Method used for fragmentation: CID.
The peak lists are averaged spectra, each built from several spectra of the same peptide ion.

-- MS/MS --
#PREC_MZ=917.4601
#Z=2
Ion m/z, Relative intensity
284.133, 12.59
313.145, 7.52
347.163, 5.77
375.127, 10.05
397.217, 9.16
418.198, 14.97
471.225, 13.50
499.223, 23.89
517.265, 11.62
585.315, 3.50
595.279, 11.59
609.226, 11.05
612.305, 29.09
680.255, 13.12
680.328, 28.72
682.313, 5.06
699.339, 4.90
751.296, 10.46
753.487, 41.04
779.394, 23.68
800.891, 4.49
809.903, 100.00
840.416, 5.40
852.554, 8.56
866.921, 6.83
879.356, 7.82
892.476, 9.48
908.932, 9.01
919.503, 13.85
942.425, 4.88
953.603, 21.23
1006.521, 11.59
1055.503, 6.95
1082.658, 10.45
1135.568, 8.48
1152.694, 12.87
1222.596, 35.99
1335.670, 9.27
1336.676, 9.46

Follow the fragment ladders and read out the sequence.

Precursor (2+) at m/z 917.4601: neutral mass 1832.906 Da.

y ladder, starting at 19.018 for water plus a proton, read from the C-terminus:
y? 347.163: +328.145 = residues not identified by this step
y? 418.198: +71.035 = A
y? 517.265: +99.067 = V
y? 680.328: +163.063 = Y
y? 779.394: +99.066 = V
y? 892.476: +113.082 = L/I
y? 1006.521: +114.045 = N
y? 1135.568: +129.047 = E
y? 1222.596: +87.028 = S
y? 1335.670: +113.074 = L/I
Mass difference, last y ion to MH+: 498.24 = residues not identified by this step

b ladder, starting at 1.007 for a proton, read from the N-terminus:
b? 313.145: +312.138 = residues not identified by this step
b? 499.223: +186.078 = W
b? 612.305: +113.082 = L/I
b? 699.339: +87.034 = S
b? 942.425: +243.086 = a gap that could be D + Q, or E + N, or G + W
b? 1055.503: +113.078 = L/I

These steps get as far as [312.138 Da]WLSENLVYVA[328.145 Da], leaving the gaps open. Leu and Ile weigh the same, so both are written L.

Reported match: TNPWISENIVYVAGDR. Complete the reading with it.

312.138 Da is TNP, whose residues add up to 312.143.
328.145 Da is GDR, whose residues add up to 328.150.
Peptide mass: 1832.906 Da (calculated).

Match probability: 0.99
Peak identities: 809.903: y14^2+, 1222.596: y11, 612.305: b5, 680.328: y6, 499.223: b4, 779.394: y7, 418.198: y4, 471.225: a4, 284.133: int(PW), 517.265: y5, 595.279: b5-NH3, 1006.521: y9, 892.476: y8, 1336.676: y12 iso1, 1335.670: y12, 397.217: int(PWI), 908.932: prec-NH3^2+, 1135.568: y10, 313.145: b3, 1055.503: b9, 866.921: y15^2+, 347.163: y3, 682.313: b6-NH3, 699.339: b6, 942.425: b8, 800.891: y14-H2O^2+